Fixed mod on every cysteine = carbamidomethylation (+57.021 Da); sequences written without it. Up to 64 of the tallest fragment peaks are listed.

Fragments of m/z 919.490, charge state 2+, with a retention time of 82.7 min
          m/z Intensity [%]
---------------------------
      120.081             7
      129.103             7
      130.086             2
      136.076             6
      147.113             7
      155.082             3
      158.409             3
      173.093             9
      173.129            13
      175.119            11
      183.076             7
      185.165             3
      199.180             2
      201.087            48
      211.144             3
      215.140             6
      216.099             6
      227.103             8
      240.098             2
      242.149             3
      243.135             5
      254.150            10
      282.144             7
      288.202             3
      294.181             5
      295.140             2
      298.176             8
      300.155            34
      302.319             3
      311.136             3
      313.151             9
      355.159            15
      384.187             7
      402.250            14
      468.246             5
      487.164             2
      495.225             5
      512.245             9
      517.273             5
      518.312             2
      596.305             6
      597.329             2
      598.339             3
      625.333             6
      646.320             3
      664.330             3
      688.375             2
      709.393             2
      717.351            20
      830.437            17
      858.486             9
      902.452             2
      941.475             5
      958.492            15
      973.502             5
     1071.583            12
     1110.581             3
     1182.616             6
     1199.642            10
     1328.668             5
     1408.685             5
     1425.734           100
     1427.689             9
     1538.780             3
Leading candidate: EAVIPEQLQIAEDNLR (99%)
Mods: none | Chemical formula: C79H132N22O28 | Calculated mass: 1836.9581 Da | Explained intensity: 67% | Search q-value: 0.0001 | Residues the ladder does not order: E1-A2
Annotation:
m/z 1425.734: y(12)
m/z 201.087: b(2)
m/z 300.155: b(3)
m/z 717.351: y(6)
m/z 830.437: y(7)
m/z 958.492: y(8)
m/z 355.159: internal PEQ
m/z 402.250: y(3)
m/z 1071.583: y(9)
m/z 175.119: y(1)
m/z 1199.642: y(10)
m/z 173.093: a(2)
m/z 227.103: internal PE
m/z 282.144: b(3)-H2O
m/z 183.076: b(2)-H2O
m/z 596.305: internal PEQLQ
m/z 1182.616: y(10)-NH3
m/z 517.273: y(4)
m/z 1408.685: y(12)-NH3
m/z 941.475: y(8)-NH3
m/z 468.246: internal IPEQ
m/z 1328.668: y(11)
m/z 646.320: y(5)
m/z 242.149: internal QL
m/z 211.144: internal IP
m/z 288.202: y(2)
m/z 709.393: internal PEQLQI

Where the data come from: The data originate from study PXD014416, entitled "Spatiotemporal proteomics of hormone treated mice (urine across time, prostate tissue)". Species of origin: Mus musculus. Recorded for this sample: material: prostate; treatment: untreated; time: 8 weeks. Digest: trypsin. MS instrument: Q Exactive | fragmentation: HCD.